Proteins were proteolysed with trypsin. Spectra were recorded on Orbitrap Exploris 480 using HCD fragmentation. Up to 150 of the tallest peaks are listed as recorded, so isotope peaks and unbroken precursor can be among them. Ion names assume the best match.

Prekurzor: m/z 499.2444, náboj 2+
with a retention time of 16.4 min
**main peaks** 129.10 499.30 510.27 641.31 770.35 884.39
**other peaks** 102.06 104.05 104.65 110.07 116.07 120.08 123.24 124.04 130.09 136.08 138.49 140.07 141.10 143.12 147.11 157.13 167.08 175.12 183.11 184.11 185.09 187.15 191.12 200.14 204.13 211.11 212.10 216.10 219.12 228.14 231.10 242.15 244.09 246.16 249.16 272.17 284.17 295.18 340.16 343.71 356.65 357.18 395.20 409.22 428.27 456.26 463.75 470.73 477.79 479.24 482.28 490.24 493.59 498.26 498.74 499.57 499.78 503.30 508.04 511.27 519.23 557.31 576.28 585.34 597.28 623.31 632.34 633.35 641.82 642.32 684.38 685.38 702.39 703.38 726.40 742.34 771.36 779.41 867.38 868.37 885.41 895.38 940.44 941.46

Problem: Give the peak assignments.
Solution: 102.06: E immonium, 104.05: M immonium, 136.08: Y immonium, 175.12: y1, 200.14: a2, 211.11: b2-NH3, 216.10: int. NE-CO, 228.14: b2, 244.09: int. NE, 246.16: y2, 340.16: b3-NH3, 357.18: b3, 409.22: y3, 490.24: precursor-H2O^2, 510.27: y4, 511.27: y4+i, 623.31: y5-H2O, 641.31: y5, 642.32: y5+i, 770.35: y6, 771.36: y6+i, 867.38: y7-NH3, 884.39: y7

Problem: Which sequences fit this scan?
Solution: LNEMTYAR - 0.99

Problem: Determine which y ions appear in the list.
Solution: y1, y2, y3, y4, y5, y6 and y7.

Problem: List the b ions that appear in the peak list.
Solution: b2 and b3.